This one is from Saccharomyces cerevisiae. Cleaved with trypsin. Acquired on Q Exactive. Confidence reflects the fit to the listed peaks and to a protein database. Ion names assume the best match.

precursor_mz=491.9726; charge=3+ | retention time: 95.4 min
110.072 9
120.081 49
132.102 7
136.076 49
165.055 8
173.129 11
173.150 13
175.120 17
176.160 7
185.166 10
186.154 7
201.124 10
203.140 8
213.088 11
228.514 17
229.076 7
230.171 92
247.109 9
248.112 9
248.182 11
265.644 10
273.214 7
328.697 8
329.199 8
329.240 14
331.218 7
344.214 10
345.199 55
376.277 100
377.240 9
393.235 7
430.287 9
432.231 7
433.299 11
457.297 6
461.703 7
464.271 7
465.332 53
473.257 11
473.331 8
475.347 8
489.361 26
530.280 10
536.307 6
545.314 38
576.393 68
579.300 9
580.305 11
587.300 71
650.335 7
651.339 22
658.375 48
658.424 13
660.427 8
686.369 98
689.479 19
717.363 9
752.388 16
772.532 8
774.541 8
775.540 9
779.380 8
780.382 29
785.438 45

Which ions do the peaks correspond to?
376.277,y1
489.361,y2
576.393,y3
689.479,y4
345.199,b1
473.257,b2
530.280,b3
587.300,b4
686.369,b5
785.438,b6
658.375,a5
230.171,tag ion

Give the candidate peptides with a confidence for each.
#1 (tmt)-DQGGVVISIK(tmt) - 99%

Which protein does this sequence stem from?
rRNA 2'-O-methyltransferase fibrillarin (NOP1, P15646), residues 263 to 272.

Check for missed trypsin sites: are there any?
No, none.